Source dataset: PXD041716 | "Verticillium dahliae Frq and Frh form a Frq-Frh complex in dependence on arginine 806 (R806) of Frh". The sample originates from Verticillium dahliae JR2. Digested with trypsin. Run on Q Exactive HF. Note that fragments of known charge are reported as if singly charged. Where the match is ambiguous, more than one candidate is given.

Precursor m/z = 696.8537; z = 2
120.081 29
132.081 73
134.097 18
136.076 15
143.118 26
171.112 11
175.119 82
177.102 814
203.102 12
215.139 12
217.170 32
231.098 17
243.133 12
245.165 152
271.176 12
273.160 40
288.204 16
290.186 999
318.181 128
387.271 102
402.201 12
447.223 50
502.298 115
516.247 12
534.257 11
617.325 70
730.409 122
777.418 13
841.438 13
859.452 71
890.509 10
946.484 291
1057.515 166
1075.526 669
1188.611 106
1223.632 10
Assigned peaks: 175.119 y1 +R | 288.204 y2 +I | 387.271 y3 +V | 502.298 y4 +D | 617.325 y5 +D | 730.409 y6 +I | 859.452 y7 +E | 946.484 y8 +S | 1075.526 y9 +E | 1188.611 y10 +I | 318.181 b2 +[Carbamidomethyl]-FI | 447.223 b3 +E | 534.257 b4 +S | 271.176 y2-NH3 | 841.438 y7-H2O | 1057.515 y9-H2O | 516.247 b4-H2O | 177.102 a1 | 290.186 a2 | 215.139 int IE-CO | 243.133 int IE | 120.081 immonium F
Hits:
1. [Carbamidomethyl]-FIESEIDDVIR [85%]
Modifications: carbamidomethylation on the N-terminus | Explained intensity: 90% | Bonds covered: 10 of 10 | Neutral mass: 1391.693 Da | Stretches of unproven order: none